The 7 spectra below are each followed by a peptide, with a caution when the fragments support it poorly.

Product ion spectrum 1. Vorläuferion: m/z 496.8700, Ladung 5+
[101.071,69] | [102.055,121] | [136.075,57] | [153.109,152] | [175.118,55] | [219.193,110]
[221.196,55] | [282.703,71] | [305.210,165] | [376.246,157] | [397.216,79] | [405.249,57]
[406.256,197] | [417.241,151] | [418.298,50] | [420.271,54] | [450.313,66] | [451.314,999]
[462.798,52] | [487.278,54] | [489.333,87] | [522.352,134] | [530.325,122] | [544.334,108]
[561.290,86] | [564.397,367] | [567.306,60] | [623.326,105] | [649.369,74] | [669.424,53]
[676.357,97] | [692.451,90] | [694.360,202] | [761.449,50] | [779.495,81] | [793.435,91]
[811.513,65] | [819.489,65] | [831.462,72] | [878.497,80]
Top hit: [+304.2054]-TSSNVEQAFLTM[+15.9949]ASQIK[+304.2054] with an M+1 precursor
Confidence: 0.80
Other contenders: [+304.2054]-TSSNVEQ[+0.9840]AFLTM[+15.9949]ASQIK[+304.2054], 0.05
Fragment matches for the leading candidate: 101.071 is imm Q; 102.055 is imm E; 282.703 is y2(2+); 305.210 is cleaved tag; 406.256 is b1; 451.314 is y1; 564.397 is y2; 676.357 is b4-18; 692.451 is y3; 694.360 is b4; 779.495 is y4; 793.435 is b5

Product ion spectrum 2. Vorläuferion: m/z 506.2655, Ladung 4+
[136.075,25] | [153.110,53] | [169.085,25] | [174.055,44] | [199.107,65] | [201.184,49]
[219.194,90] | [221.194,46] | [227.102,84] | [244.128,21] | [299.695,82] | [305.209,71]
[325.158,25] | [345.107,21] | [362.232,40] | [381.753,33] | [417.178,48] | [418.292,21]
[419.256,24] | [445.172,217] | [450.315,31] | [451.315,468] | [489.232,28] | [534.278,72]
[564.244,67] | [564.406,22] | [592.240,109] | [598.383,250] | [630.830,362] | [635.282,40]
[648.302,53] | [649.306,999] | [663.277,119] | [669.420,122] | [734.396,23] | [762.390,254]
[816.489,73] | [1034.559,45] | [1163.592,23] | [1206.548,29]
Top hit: [+304.2054]-GGDDIPEW[+31.9898]FAFK[+304.2054]
Confidence: 0.90
Fragment matches: 199.107 is internal PE-28; 227.102 is internal PE; 299.695 is y2(2+); 305.209 is cleaved tag; 362.232 is b1; 419.256 is b2; 445.172 is internal PEW[+31.9898]; 451.315 is y1; 534.278 is b3; 592.240 is internal PEW[+31.9898]F; 598.383 is y2; 630.830 is y7(2+); 649.306 is b4; 663.277 is internal PEW[+31.9898]FA; 669.420 is y3; 734.396 is a5; 762.390 is b5; 816.489 is y4; 1034.559 is y5; 1163.592 is y6; 1206.548 is b8

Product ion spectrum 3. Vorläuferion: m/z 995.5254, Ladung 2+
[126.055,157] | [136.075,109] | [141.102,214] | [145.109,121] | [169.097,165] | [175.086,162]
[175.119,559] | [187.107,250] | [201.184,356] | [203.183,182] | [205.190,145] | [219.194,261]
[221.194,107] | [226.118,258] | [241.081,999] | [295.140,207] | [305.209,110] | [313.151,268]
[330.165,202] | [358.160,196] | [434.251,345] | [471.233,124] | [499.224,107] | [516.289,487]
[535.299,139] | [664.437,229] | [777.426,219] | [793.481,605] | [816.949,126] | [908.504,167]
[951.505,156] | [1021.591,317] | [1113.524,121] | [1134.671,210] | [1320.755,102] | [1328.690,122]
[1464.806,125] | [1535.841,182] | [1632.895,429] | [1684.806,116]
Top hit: [+304.2054]-ETLEVYFTADQVNR with an M+1 precursor
Confidence: 0.75
Other contenders: other, 0.25
Fragment matches: 136.075 is imm Y; 175.119 is y1; 305.209 is cleaved tag; 434.251 is b1; 516.289 is y4; 535.299 is b2; 777.426 is b4; 1113.524 is y9

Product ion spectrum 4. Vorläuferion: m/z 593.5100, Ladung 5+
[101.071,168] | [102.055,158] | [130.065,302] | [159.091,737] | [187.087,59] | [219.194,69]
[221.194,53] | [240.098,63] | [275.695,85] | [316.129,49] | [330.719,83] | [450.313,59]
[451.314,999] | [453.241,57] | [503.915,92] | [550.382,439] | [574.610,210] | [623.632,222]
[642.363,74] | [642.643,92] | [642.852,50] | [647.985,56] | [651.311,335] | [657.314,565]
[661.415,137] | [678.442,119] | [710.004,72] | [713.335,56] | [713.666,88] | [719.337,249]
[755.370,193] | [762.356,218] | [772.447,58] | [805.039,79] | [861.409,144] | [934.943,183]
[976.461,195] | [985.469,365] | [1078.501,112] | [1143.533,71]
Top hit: [+304.2054]-TAAYGHFGREDPDFTWEQVK[+304.2054] with an M+1 precursor
Confidence: 0.90
Fragment matches: 101.071 is imm Q; 102.055 is imm E; 159.091 is imm W; 275.695 is y2(2+); 316.129 is internal WE; 451.314 is y1; 453.241 is b6(2+); 503.915 is b11(3+); 550.382 is y2; 574.610 is b13(3+); 623.632 is b14(3+); 657.314 is b15(3+); 661.415 is y3-17; 678.442 is y3; 719.337 is b16(3+); 755.370 is b11(2+); 762.356 is b17(3+); 805.039 is b18(3+); 861.409 is b13(2+); 934.943 is b14(2+); 976.461 is b15-18(2+); 985.469 is b15(2+); 1078.501 is b16(2+)

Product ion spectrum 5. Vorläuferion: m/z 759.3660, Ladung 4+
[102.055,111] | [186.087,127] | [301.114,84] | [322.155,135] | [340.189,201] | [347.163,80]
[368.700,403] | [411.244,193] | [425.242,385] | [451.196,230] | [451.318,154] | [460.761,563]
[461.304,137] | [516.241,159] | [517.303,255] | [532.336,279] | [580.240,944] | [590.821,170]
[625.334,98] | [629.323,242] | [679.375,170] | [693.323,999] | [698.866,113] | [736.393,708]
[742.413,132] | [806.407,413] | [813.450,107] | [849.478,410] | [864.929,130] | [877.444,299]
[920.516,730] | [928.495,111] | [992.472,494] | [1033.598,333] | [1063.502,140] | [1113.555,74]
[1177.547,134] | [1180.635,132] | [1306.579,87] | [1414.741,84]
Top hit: [+304.2054]-GVAM[+31.9898]GLALMSFGQEENADALIEEM[+15.9949]R
Confidence: 0.70
Other contenders: [+304.2054]-GVAMGLALM[+31.9898]SFGQEENADALIEEM[+15.9949]R, 0.20
Fragment matches for the leading candidate: 102.055 is imm E; 186.087 is internal GQ; 301.114 is internal NAD; 322.155 is y2; 347.163 is y5(2+); 451.196 is y3; 461.304 is b2; 516.241 is y4-64; 532.336 is b3; 580.240 is y4; 629.323 is y5-64; 693.323 is y5; 742.413 is y6-64; 806.407 is y6; 813.450 is y7-64; 877.444 is y7; 992.472 is y8; 1063.502 is y9; 1113.555 is y10-64; 1177.547 is y10; 1180.635 is b9; 1306.579 is y11; 1414.741 is b11

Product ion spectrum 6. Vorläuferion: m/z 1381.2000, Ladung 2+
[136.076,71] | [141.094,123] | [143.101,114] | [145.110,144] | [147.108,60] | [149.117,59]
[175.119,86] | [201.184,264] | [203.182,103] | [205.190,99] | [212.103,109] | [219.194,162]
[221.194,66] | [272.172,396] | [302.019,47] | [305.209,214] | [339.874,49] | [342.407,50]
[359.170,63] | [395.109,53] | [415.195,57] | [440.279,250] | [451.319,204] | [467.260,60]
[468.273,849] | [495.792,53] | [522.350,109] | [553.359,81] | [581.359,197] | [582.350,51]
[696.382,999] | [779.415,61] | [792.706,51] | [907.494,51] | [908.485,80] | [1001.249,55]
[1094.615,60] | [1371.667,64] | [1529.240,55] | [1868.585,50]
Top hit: [+304.2054]-YIDPNFTYSNFSVEEQAK[+304.2054] with an M+1 precursor
Confidence: 0.75
Other contenders: [+304.2054]-YIDPNFTYSN[+0.9840]FSVEEQAK[+304.2054], 0.10; other, 0.15
Fragment matches for the leading candidate: 136.076 is imm Y; 212.103 is internal PN; 305.209 is cleaved tag; 359.170 is internal PNF; 440.279 is a1; 451.319 is y1; 468.273 is b1; 522.350 is y2; 553.359 is a2; 581.359 is b2; 696.382 is b3; 907.494 is b5; 908.485 is y5; 1094.615 is y7

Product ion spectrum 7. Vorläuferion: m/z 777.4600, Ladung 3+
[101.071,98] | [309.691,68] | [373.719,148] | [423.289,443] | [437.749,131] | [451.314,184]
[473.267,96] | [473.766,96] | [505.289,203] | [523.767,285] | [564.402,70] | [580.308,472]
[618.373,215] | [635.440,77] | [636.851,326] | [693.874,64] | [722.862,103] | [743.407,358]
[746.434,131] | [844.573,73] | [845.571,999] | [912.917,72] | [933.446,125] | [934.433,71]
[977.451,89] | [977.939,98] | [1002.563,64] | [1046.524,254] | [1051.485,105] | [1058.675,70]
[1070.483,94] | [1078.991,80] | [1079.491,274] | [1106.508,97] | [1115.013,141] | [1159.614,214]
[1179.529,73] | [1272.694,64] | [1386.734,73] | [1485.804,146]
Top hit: [+304.2054]-N[+0.9840]PAESEIIINVPLAIK[+304.2054]
Confidence: 0.95
Fragment matches: 423.289 is y5(2+); 451.314 is y1; 564.402 is y2; 635.440 is y3; 845.571 is y5; 933.446 is b6; 1046.524 is b7; 1058.675 is y7; 1159.614 is b8; 1272.694 is b9; 1386.734 is b10; 1485.804 is b11

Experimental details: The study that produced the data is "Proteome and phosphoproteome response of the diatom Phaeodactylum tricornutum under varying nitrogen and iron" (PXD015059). Organism: Phaeodactylum tricornutum. The protease used was trypsin. Data were collected on LTQ Orbitrap Velos.